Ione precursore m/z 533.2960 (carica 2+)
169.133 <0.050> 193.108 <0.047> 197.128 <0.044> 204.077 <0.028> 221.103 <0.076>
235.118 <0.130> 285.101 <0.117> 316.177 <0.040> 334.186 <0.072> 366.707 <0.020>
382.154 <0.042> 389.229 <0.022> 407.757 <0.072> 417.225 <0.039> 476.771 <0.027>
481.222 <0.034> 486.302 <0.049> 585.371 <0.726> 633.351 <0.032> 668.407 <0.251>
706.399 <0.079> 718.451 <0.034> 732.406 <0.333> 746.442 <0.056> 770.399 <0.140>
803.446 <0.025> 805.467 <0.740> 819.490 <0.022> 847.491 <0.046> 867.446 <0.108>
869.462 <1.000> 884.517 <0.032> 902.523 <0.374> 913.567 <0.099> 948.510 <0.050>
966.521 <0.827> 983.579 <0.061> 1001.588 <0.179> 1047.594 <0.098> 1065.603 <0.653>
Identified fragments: 869.46 y7+, 966.52 y8+, 805.47 y7-CH4SO+, 585.37 y5+, 902.52 y8-CH4SO+, 732.41 y6+, 668.41 y6-CH4SO+, 235.12 int. PH, 285.10 int. HM(ox), 334.19 b3+, 169.13 a2+, 948.51 b8+, 197.13 b2+, 382.15 int. PHM(ox), 316.18 b3-H2O+, 417.23 b4-CH4SO+, 481.22 b4+, 366.71 y6++
Candidate: VPHM(ox)PTIRV
Certainty: firm, 99%
Bonds covered: 5 of 8
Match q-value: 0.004
Species: Homo sapiens
Measured neutral mass: 1064.577 Da
Order taken from the database: P5-R8

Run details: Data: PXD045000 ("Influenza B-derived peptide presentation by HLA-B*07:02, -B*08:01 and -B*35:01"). This one is from Homo sapiens. Was there a digestion step? No, the peptides were measured without protease treatment. Data acquired on Q Exactive.